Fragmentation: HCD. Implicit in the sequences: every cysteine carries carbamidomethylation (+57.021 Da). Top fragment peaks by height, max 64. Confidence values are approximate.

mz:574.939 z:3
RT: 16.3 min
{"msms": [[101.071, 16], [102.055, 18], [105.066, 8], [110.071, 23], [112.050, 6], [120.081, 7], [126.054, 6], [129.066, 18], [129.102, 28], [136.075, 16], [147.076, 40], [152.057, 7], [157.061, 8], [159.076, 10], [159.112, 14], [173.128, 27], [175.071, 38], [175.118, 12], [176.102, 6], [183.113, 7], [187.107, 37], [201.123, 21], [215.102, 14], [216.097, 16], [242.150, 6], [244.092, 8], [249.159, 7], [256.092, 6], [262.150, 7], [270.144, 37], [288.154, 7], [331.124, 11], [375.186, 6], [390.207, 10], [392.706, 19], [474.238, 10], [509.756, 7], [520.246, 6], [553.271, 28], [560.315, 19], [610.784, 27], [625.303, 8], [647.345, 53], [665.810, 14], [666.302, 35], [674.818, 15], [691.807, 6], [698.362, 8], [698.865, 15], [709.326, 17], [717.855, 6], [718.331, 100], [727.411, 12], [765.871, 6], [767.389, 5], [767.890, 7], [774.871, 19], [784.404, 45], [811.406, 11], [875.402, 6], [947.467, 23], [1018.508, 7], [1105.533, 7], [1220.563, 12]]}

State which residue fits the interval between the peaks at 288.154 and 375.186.
The peaks are 87.032 apart, matching serine (S) with residue mass 87.032.

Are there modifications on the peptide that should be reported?
None to report.

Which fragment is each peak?
  175.118 y1
  262.150 y2
  390.207 y3
  560.315 y5
  647.345 y6
  784.404 y7
  392.706 y7^2+
  947.467 y8
  474.238 y8^2+
  1018.508 y9
  509.756 y9^2+
  1105.533 y10
  553.271 y10^2+
  1220.563 y11
  610.784 y11^2+
  674.818 y12^2+
  718.331 y13^2+
  774.871 y14^2+
  175.071 b2
  288.154 b3
  375.186 b4
  665.810 y12-H2O^2+
  666.302 y12-NH3^2+
  709.326 y13-H2O^2+
  765.871 y14-H2O^2+
  157.061 b2-H2O
  270.144 b3-H2O
  147.076 a2
  159.076 internal SA
  173.128 internal SL-CO
  183.113 internal SL-H2O
  201.123 internal SL
  216.097 internal SQ
  242.150 internal IQ
  244.092 internal QD
  331.124 internal SQD
  101.071 Imm-Q
  110.071 Imm-H
  136.075 Imm-Y

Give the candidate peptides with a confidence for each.
#1 SSLSQDSAYHSGIQSR [firm]

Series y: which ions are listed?
y1, y2, y3, y5, y6, y7, y8, y9, y10, y11, y12, y13 and y14.

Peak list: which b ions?
b2, b3 and b4.

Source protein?
Filaggrin (FLG, P20930), residues 3932 to 3947.

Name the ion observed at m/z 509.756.
Assignment for m/z 509.756: y9^2+, i.e. the last 9 residues (AYHSGIQSR), charge 2+.